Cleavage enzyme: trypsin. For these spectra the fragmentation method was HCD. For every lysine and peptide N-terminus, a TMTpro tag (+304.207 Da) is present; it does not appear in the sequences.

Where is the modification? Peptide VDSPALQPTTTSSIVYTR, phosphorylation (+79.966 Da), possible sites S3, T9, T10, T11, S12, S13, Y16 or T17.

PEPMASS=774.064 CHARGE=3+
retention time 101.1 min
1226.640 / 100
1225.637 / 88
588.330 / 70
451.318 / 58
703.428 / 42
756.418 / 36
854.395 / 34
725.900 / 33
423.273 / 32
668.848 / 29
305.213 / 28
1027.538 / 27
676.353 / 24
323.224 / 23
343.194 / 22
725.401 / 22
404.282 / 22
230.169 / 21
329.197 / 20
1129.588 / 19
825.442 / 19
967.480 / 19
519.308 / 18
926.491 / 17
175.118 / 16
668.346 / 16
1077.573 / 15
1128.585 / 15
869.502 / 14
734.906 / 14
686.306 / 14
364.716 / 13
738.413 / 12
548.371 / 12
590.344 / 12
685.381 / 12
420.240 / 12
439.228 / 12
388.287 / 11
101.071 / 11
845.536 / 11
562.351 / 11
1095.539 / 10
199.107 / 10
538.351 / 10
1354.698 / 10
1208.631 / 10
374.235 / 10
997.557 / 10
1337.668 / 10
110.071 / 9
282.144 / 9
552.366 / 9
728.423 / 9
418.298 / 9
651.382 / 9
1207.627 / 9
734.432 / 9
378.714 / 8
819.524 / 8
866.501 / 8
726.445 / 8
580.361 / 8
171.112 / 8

S3 fits b5 at 854.395, b6 at 967.480 and y11 at 1225.637; the alternative, T9, fails to. Take b5 at 854.395, y9 at 1027.538 and y11 at 1225.637: this evidence fits S3 and not T10. It is S3, and not T11, that fits b5 at 854.395, y9 at 1027.538 and y11 at 1225.637. Site assignment: S3 (VDS[Phospho]PALQPTTTSSIVYTR).

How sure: 99%
Ion assignments: y1 at 175.118, y3 at 439.228, y5 at 651.382, y6 at 738.413, y7 at 825.442, y8 at 926.491, y9 at 1027.538, y10 at 1128.585, y11 at 1225.637, b1 at 404.282, b2 at 519.308, b3 at 686.306, b5 at 854.395, b6 at 967.480, b7 at 1095.539, y11-H2O at 1207.627, y12-H2O++ at 668.346, b3-H3PO4 at 588.330, b4-H3PO4 at 685.381, b5-H3PO4 at 756.418, b6-H3PO4 at 869.502, b7-H3PO4 at 997.557, int. PT-CO at 171.112, int. PT at 199.107, imm. Q at 101.071, tag ion at 305.213, y10 13C at 1129.588, y11-H2O 13C at 1208.631, y11 13C at 1226.640